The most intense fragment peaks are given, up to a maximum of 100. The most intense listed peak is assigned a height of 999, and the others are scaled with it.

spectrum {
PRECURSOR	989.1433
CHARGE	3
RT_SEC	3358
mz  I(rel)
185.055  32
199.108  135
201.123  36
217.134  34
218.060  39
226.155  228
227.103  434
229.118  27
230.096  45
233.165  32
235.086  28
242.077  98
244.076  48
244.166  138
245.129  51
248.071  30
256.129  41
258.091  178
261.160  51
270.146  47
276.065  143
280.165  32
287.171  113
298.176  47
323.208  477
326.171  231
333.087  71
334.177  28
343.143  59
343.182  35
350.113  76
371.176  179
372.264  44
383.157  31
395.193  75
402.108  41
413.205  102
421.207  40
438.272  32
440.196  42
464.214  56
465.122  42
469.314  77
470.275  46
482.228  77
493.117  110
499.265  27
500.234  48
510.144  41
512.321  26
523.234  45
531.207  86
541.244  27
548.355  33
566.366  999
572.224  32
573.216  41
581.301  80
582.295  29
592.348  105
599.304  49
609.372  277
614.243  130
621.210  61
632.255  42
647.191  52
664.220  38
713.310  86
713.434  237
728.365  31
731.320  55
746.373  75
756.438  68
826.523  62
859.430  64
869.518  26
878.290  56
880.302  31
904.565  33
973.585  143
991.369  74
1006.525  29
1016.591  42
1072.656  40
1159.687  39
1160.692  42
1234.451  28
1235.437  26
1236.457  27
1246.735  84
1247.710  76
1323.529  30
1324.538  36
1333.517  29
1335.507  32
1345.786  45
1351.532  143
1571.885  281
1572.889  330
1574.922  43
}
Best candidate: unknown
Neutral mass: 2964.408 Da

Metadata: For digestion, trypsin was used. The peptide ions were fragmented by HCD; the mass spectrometer was Q Exactive.